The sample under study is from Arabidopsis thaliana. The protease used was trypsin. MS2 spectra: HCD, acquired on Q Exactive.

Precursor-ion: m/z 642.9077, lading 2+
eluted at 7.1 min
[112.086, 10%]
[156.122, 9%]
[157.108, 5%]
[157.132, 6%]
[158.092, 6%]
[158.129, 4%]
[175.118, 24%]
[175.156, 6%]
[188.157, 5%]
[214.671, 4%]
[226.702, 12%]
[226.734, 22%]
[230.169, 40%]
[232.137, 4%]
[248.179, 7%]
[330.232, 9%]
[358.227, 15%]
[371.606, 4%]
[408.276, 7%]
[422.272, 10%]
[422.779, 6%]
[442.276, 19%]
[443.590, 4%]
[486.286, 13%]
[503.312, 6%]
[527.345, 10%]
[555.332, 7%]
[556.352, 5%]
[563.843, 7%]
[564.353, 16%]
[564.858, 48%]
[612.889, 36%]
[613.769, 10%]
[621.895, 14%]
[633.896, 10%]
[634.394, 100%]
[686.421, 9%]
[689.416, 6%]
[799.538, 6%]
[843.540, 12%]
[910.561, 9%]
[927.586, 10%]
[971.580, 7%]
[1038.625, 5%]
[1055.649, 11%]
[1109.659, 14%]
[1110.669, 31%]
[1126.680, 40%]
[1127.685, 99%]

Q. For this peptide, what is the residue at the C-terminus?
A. That is arginine (R).

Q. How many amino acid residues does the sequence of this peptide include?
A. Residues: 7.

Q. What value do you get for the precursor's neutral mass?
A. 1283.801 Da, calculated as (m/z − 1.00728) × 2.

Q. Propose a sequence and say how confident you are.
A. {"(tmt)-QQK(tmt)PLGR": "very high, 99%"}

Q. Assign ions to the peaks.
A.
m/z 112.086: imm R-NH3
m/z 157.108: y1-H2O
m/z 158.092: y1-NH3
m/z 175.118: y1
m/z 230.169: cleaved tag
m/z 232.137: y2
m/z 330.232: a1
m/z 358.227: b1
m/z 442.276: y4
m/z 486.286: b2
m/z 527.345: b5^2
m/z 633.896: prec-H2O^2
m/z 634.394: prec-NH3^2
m/z 799.538: y5
m/z 843.540: b3
m/z 910.561: y6-NH3
m/z 927.586: y6